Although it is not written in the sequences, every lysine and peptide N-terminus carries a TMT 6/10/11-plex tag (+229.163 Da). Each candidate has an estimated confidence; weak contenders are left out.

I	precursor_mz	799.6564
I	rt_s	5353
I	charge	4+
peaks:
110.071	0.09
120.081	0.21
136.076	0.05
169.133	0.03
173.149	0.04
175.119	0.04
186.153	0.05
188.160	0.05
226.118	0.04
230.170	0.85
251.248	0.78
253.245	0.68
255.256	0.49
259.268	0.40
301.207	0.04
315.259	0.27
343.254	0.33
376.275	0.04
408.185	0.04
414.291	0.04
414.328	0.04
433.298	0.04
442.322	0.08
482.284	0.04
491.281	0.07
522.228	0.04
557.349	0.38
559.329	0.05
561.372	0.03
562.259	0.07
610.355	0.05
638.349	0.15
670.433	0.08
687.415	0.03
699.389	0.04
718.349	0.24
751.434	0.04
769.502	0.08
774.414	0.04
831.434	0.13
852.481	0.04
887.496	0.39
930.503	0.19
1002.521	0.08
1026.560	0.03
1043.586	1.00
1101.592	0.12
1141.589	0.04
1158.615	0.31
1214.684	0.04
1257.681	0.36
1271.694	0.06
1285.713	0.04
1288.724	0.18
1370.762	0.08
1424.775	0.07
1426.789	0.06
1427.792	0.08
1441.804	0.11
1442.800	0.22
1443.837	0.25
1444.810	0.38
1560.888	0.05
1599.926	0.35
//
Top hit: no confident match
Precursor neutral mass: 3194.596 Da

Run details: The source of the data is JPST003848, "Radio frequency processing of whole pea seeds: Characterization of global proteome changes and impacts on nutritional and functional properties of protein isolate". The biological source of the sample is Lathyrus oleraceus subsp. oleraceus. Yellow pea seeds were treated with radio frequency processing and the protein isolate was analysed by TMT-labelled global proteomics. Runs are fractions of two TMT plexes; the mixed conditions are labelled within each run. Experimental condition: material: seed protein isolate. Enzyme used for proteolysis: trypsin. MS used: Q Exactive.